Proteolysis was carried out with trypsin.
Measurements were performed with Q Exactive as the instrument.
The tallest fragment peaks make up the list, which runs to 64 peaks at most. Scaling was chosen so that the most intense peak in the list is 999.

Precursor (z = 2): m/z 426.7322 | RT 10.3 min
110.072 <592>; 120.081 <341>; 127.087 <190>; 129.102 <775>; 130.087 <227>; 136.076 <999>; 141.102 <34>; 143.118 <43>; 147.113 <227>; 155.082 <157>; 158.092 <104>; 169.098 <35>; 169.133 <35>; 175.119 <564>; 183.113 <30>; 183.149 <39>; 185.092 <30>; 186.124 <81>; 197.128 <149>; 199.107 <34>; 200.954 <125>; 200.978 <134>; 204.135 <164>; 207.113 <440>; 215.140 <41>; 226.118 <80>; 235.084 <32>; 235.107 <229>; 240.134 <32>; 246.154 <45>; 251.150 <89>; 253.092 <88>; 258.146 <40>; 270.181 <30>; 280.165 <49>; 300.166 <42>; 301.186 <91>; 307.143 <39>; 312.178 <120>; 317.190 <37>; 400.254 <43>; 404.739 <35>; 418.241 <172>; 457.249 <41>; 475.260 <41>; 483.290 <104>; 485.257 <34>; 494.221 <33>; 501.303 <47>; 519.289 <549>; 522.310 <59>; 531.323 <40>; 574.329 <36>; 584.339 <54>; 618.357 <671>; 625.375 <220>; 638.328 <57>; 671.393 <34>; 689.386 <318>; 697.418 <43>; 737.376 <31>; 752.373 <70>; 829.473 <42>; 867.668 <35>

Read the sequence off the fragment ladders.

Converting the precursor at m/z 426.7322 (2+) to neutral mass gives 851.450 Da.

y ions: C-terminus first, starting mass water plus a proton (19.018):
y1 175.119: +156.101 = R
y2 246.154: +71.035 = A
y3 317.190: +71.036 = A
y4 418.241: +101.051 = T
y5 519.289: +101.048 = T
y6 618.357: +99.068 = V
y7 689.386: +71.029 = A
From: last y ion; to: whole peptide (MH+); difference: 163.07 = Y

Spectrum assigned to YAVTTAAR (calc. 851.450 Da).

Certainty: 99%
Fragment matches: 136.076 = immonium Y, 158.092 = y1-NH3, 175.119 = y1, 207.113 = a2, 235.107 = b2, 246.154 = y2, 300.166 = y3-NH3, 317.190 = y3, 418.241 = y4, 519.289 = y5, 618.357 = y6, 671.393 = y7-H2O, 689.386 = y7